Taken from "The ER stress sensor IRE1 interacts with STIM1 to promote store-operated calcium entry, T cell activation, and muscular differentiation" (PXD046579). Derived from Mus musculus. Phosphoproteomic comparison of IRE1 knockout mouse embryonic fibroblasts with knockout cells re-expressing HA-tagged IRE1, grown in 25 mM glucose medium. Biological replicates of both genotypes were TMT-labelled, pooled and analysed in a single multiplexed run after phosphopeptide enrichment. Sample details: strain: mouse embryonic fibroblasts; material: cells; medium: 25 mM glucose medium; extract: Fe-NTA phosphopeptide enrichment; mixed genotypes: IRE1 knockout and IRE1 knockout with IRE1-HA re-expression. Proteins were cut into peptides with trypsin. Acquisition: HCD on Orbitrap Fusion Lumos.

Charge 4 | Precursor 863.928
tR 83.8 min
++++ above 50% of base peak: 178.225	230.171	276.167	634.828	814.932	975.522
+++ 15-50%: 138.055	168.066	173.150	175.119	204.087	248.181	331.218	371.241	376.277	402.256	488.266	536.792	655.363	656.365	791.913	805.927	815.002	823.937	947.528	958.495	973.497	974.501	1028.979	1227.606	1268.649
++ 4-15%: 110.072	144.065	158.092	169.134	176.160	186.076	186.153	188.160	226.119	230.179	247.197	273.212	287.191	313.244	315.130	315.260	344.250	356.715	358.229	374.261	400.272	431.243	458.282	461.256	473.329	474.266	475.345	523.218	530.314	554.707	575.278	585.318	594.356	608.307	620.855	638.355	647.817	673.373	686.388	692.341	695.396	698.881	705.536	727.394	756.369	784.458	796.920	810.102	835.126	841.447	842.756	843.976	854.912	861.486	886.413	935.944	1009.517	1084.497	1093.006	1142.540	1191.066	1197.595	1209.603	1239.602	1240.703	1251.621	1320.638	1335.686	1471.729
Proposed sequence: [+229.1629]-RPQYSNPPVQGEVMEGADNQGAGEQGRPVR [very strong, 99%]
Mods: a TMT 6/10/11-plex tag on the N-terminus
Monoisotopic mass: 3451.6854 Da
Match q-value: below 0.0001
From protein: Y-box-binding protein 1 (Ybx1, P62960)
Taxon: Mus musculus
Neutral mass: 3451.683 Da
Peak labels:
158.09 y1-17
175.12 y1
230.17 cleaved tag
315.13 int QGE
356.72 y6^2
371.24 y3
431.24 b5^2
488.27 b6^2
536.79 b7^2
585.32 b8^2
594.36 b3-17
608.31 int PPVQGE
634.83 y12^2
692.34 y13^2
695.40 y6-17
698.88 b10^2
727.39 b11^2
756.37 y15^2
791.91 b12^2
841.45 b13^2
861.49 b5
886.41 y17^2
935.94 y18^2
947.53 a6
958.50 b6-17
975.52 b6
1009.52 y10-17
1028.98 y20^2
1093.01 y21^2
1142.54 y22^2
1191.07 y23^2
1239.60 y24^2
1251.62 y12-17
1268.65 y12